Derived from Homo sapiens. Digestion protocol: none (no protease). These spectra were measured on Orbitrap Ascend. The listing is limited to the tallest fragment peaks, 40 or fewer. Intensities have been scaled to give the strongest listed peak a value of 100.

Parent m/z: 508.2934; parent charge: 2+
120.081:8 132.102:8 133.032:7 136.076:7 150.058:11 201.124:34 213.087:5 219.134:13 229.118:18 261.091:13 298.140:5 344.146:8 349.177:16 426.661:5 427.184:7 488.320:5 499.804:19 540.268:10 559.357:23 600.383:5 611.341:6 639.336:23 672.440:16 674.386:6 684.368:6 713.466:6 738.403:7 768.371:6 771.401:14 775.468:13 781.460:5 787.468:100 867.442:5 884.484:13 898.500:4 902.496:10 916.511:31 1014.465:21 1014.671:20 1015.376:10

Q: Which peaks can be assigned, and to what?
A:
132.102,y1
201.124,a2
219.134,y2
229.118,b2
344.146,b3
488.320,y4
559.357,y5
672.440,y6
684.368,b6
787.468,y7
884.484,b8
898.500,y8-H2O
916.511,y8

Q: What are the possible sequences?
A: VEDLARISL [0.99]

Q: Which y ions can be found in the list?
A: y1, y2, y4, y5, y6, y7 and y8.

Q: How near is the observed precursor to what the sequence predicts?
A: Calculation gives m/z 508.2928, hence an error of +1.3 ppm.